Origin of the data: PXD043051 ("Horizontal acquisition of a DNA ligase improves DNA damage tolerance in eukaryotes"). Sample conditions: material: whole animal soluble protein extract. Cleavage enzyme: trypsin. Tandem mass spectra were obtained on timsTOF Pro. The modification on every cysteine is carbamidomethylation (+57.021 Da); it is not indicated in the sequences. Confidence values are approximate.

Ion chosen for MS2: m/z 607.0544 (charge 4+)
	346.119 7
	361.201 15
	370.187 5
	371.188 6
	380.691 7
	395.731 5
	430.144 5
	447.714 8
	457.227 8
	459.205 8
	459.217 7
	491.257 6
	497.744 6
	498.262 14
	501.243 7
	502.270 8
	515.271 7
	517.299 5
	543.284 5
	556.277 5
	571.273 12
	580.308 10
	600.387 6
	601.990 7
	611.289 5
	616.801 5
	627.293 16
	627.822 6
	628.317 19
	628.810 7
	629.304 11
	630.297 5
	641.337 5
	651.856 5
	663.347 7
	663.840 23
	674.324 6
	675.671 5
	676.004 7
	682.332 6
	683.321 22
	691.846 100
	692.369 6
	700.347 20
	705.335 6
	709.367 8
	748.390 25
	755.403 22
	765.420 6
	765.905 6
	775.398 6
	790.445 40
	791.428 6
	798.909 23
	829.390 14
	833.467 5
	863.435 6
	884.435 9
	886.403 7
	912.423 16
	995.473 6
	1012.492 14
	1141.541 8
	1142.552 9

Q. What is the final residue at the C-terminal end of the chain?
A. Arginine [R].

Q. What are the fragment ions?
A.
- y2 +WR, 361.201
- y3 +H, 498.262
- y4 +E, 627.293
- y5 +K, 755.403
- y6 +E, 884.435
- y7 +Q, 1012.492
- y8 +E, 1141.541
- y8^2, 571.273
- y9^2 +L, 627.822
- y13^2, 798.909
- y14^2 +E, 863.435
- b4, 515.271
- b5 +N, 629.304
- b6 +A, 700.347
- b7 +E, 829.390
- y7-NH3, 995.473
- y7-H2O^2, 497.744
- b5-H2O, 611.289
- b6-H2O, 682.332
- b6-NH3, 683.321
- internal CNA, 346.119
- internal LCNA, 459.205
- y8+i, 1142.552

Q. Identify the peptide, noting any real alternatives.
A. QILCNAEAIGTLEQEKEHWR - 0.99

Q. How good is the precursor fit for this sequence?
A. With a calculated m/z of 607.0537, the error comes to +1.2 ppm.